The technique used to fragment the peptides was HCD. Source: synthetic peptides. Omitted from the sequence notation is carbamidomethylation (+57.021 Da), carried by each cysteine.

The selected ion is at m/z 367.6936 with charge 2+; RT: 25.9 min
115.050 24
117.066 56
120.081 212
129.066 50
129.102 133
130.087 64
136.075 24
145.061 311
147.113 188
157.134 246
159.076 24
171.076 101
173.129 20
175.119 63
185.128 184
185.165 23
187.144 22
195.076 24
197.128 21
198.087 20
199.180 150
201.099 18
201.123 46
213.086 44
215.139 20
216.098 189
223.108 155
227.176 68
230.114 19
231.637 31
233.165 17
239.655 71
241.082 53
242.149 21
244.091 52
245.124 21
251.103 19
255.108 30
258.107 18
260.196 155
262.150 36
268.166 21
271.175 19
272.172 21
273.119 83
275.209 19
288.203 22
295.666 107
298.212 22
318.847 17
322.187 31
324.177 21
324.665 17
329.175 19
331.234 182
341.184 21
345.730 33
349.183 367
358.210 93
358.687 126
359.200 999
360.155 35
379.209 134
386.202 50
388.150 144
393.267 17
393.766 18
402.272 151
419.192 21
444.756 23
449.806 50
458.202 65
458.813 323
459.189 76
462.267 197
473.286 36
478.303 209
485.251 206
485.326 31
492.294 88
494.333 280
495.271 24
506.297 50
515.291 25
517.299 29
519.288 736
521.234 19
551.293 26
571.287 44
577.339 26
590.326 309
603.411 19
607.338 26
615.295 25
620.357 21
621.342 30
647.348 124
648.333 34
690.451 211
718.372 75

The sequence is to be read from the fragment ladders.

Precursor: m/z 367.6936; charge: 2+; neutral mass: 733.373 Da.

In the y series, reading runs from the C-terminus and begins at water plus a proton (19.018):
y1 175.119: +156.101 = R
y2 262.150: +87.031 = S
y3 349.183: +87.033 = S
y4 462.267: +113.084 = L/I
y5 519.288: +57.021 = G
y6 590.326: +71.038 = A
y7 647.348: +57.022 = G
The last y ion falls 87.03 short of MH+, which corresponds to S

b series read N-terminus first; origin at a proton (1.007):
b2 145.061: +144.054 = possibly G + S (order not shown)
b3 216.098: +71.037 = A
b4 273.119: +57.021 = G
b5 386.202: +113.083 = L/I
Going from the last b ion to the whole peptide (MH+ minus water): 330.17 = a stretch that the mass alone does not identify

The match is the peptide SGAGLSSR. Its calculated mass is 733.372 Da. Caveat: nothing in these steps tells L from I.

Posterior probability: 0.99
Interpreted peaks:
| m/z | ion |
|---|---|
| 519.288 | y5 |
| 349.183 | y3 |
| 145.061 | b2 |
| 590.326 | y6 |
| 462.267 | y4 |
| 216.098 | b3 |
| 358.687 | parent-H2O²⁺ |
| 647.348 | y7 |
| 295.666 | y6²⁺ |
| 358.210 | a5 |
| 273.119 | b4 |
| 175.119 | y1 |
| 117.066 | a2 |
| 386.202 | b5 |
| 262.150 | y2 |
| 231.637 | y4²⁺ |
| 255.108 | b4-H2O |
| 245.124 | y2-NH3 |
| 242.149 | int AGL |
| 324.177 | y7²⁺ |
| 198.087 | b3-H2O |